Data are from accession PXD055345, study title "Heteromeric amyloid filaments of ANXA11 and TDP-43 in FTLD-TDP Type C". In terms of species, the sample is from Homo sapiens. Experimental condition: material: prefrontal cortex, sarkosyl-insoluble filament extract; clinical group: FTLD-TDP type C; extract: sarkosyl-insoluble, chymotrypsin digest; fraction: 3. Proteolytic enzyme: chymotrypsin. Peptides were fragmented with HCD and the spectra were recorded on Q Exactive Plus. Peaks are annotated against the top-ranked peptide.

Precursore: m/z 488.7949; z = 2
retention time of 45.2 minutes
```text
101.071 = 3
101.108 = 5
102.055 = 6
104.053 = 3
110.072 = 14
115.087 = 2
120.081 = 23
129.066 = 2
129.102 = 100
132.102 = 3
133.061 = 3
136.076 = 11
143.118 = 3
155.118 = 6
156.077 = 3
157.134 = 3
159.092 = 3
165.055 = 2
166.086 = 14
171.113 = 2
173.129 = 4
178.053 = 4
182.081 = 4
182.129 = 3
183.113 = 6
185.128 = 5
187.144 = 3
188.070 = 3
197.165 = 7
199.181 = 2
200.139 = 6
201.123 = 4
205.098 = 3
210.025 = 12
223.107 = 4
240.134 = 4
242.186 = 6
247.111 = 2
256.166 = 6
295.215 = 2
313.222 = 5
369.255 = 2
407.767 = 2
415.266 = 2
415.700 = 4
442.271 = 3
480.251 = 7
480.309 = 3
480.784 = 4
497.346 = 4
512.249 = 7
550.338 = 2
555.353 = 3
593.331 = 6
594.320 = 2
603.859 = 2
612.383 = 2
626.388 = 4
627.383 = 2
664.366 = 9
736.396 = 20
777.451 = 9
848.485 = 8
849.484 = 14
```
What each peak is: y1 at 166.086, y2 at 223.107, y4 at 480.251, y5 at 593.331, y6 at 664.366, y7 at 777.451, y8 at 848.485, b2 at 200.139, b3 at 313.222, b5 at 497.346, y2-H2O at 205.098, b2-H2O at 182.129, b2-NH3 at 183.113, b3-H2O at 295.215, a1 at 101.108, int. AIA at 256.166, immonium E at 102.055, immonium F at 120.081
Peptide: KAIALKEGF
How sure: confident
PTMs: none
Chemical formula: C46H77N11O12
Mass error: -0.1 ppm
Backbone bonds with an ion: 7 of 8
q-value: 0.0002